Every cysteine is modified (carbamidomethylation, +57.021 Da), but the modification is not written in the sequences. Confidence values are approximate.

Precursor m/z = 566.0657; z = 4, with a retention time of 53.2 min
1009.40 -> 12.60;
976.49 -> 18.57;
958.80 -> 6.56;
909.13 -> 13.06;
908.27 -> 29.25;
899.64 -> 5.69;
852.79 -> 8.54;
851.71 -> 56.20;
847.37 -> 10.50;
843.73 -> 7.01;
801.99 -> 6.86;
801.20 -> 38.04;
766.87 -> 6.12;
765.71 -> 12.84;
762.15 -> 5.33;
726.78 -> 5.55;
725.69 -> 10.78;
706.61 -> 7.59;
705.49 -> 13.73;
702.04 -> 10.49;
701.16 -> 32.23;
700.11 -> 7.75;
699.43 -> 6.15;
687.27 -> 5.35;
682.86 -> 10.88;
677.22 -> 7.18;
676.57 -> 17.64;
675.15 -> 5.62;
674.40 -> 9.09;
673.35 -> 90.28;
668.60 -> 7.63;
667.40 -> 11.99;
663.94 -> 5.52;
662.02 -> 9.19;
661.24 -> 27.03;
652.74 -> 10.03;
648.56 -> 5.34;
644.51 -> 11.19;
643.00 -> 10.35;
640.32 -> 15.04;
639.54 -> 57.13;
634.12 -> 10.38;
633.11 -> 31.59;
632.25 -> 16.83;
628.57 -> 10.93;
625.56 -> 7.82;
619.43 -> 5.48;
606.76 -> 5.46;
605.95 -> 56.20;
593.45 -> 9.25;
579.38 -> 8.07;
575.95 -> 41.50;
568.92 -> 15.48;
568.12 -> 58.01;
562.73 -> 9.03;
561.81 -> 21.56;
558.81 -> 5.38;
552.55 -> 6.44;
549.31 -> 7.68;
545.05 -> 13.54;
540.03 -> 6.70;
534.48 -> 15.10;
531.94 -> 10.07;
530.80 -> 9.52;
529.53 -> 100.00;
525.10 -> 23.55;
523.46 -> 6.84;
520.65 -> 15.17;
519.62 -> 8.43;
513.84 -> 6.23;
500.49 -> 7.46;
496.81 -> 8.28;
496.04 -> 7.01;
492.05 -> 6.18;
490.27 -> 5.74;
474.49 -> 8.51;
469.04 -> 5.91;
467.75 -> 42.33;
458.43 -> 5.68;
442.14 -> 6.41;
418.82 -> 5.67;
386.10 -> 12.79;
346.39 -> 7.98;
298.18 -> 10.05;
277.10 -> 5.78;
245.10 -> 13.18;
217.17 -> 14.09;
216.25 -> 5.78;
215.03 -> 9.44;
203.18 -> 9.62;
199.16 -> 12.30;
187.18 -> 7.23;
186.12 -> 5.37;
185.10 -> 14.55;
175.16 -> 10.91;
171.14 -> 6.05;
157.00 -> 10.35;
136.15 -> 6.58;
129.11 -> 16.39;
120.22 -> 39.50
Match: FPTTLTAEHLNTVTRPLPPR (confidence 99%)
Elemental formula: C102H165N29O29
Source protein: Sulfite reductase [NADPH] flavoprotein alpha-component (cysJ, A0A2N9ASB8)
Location: 363-382
Protein's organism: Methylorubrum extorquens
Ion assignments:
120.22  imm. F
175.16  y1
185.10  y3^2
217.17  a2
245.10  b2
467.75  y12^3
534.48  y14^3
568.12  y15^3
575.95  y10^2
579.38  y5
605.95  y16^3
639.54  y17^3
661.24  b6
673.35  y18^3
701.16  y12^2
765.71  y13^2
801.20  y14^2
851.71  y15^2
908.27  y16^2
958.80  y17^2
1009.40  y18^2

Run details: Sampled organism(s): Methylorubrum extorquens PA1. Sample conditions: strain: PA1; material: bacterial cells. Digested with trypsin. Recorded with HCD fragmentation (instrument: Orbitrap Fusion). The fragment scans are low resolution (about ±0.5 m/z).